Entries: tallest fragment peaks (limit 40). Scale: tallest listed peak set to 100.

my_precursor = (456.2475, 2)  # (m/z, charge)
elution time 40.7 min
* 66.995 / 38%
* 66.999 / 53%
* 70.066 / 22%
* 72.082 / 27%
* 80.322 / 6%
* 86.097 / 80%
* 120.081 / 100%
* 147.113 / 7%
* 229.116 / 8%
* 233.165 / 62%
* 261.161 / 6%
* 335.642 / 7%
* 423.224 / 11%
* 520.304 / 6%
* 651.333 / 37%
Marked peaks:
ion	m/z
y(1) +K	147.113
y(3) +FE	423.224
y(5) +VE	651.333
b(2) +FI	261.161
a(2)	233.165
internal-VE	229.116
imm V	72.082
imm L/I	86.097
imm F	120.081
Sequence: FIVEFEK
Confidence: very likely, 85%
Molecular formula: C45H66N8O12; Monoisotopic mass: 910.4800 Da; Mass error: +0.5 ppm; Cleavages seen: 3 of 6; Protein match: GDP-perosamine synthase (per, Q9A9H3); Location: 37-43; Organism: Caulobacter vibrioides; Order not fixed by the main ion series: F1-I2, V3-E4, F5-E6

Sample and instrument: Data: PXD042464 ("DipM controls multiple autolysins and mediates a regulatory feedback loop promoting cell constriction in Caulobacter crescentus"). organism=Caulobacter vibrioides. The sample: strain: NA1000 derivative; material: cells; extract: anti-FLAG co-immunoprecipitation after formaldehyde crosslinking. The proteins were cleaved with trypsin. Mass spectrometer: Q Exactive Plus. Fragmentation method: HCD.